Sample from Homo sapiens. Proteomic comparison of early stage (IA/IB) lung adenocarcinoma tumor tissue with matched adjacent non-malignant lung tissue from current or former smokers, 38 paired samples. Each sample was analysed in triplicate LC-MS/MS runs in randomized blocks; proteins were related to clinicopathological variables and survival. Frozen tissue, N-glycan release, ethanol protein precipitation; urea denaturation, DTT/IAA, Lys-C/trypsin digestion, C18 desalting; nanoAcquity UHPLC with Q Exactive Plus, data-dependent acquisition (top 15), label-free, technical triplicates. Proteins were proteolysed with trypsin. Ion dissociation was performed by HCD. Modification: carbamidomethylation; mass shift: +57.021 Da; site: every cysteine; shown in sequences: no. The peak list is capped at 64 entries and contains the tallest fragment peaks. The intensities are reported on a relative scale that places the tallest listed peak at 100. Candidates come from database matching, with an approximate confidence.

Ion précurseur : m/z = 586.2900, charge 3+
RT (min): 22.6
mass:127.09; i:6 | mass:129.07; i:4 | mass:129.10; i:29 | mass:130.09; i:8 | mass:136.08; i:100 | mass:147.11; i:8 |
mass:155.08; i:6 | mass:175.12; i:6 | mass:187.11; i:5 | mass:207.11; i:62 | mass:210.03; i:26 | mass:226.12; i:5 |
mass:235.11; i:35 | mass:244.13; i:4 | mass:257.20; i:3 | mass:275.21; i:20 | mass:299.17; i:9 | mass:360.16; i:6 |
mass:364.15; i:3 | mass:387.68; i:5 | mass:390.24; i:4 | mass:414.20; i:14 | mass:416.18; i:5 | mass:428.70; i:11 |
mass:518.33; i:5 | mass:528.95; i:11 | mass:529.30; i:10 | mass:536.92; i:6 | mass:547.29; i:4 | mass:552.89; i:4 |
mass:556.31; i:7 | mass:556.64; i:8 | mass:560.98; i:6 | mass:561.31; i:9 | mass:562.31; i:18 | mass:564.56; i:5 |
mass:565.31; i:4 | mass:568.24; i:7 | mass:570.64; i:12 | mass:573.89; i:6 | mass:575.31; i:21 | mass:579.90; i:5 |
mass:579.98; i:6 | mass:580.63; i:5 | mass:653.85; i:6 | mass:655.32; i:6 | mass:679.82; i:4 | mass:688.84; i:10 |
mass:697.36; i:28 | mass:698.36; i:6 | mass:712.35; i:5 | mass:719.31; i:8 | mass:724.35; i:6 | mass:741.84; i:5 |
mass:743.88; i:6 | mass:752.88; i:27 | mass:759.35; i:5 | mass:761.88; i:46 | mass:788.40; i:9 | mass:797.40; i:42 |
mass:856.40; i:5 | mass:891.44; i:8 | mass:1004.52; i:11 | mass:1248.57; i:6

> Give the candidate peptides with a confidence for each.
YAESSSKLEEDKDKK
Match confidence: very strong

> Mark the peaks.
147.11 -> y1, 275.21 -> y2, 390.24 -> y3, 518.33 -> y4, 891.44 -> y7, 1004.52 -> y8, 653.85 -> y11^2, 697.36 -> y12^2, 761.88 -> y13^2, 797.40 -> y14^2, 235.11 -> b2, 364.15 -> b3, 741.84 -> b13^2, 129.10 -> y1-H2O, 130.09 -> y1-NH3, 257.20 -> y2-H2O, 187.11 -> y3-NH3^2, 752.88 -> y13-H2O^2, 788.40 -> y14-H2O^2, 207.11 -> a2, 244.13 -> internal DK, 136.08 -> Imm-Y

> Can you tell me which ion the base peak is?
The peak at m/z 136.08 comes from Imm-Y, that is, the immonium ion of tyrosine.

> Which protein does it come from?
Ankycorbin (RAI14, Q9P0K7), residues 869 to 883.

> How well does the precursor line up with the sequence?
The deviation from the calculated m/z of 586.2915 is -2.6 ppm.